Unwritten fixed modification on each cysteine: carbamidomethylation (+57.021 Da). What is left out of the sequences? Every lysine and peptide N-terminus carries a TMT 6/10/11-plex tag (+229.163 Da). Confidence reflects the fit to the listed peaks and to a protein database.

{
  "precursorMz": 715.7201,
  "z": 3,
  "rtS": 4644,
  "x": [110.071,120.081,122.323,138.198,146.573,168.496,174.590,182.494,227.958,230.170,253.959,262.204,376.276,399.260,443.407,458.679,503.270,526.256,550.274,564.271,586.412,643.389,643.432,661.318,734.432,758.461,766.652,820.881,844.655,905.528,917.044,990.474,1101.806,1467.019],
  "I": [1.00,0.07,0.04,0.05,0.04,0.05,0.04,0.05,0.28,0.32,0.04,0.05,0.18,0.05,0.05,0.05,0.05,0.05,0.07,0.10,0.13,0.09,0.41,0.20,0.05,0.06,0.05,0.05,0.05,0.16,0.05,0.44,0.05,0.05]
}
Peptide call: MGNEITDHIFDGPLK [99%]
PTMs: only the fixed ones
Molecular formula: C90[13C]8H155N21[15N]2O28S
Calculated monoisotopic mass: 2144.1342 Da
Precursor mass error: +2.0 ppm
Bonds covered: 8 of 14
Protein: Myosin-VIIa (ck, Q9V3Z6)
Taxon: Drosophila melanogaster
Annotated peaks: {"y1": 376.28, "y3": 586.41, "y4": 643.43, "y5": 758.46, "y6": 905.53, "b4": 661.32, "b7": 990.47, "b8^2+": 564.27, "imm H": 110.07, "imm F": 120.08, "intact tag": 230.17}

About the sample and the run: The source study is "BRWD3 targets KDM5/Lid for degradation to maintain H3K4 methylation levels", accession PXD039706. The sample is from Drosophila melanogaster. The sample: material: embryos; time: 18-24 h after egg laying; extract: anti-HA immunoprecipitation; mixed conditions: BRWD3-HA IP and Oregon-R control IP, 3 replicates each. Protein cleavage by trypsin. The fragmentation method was HCD, and the measurements were made on Orbitrap Fusion.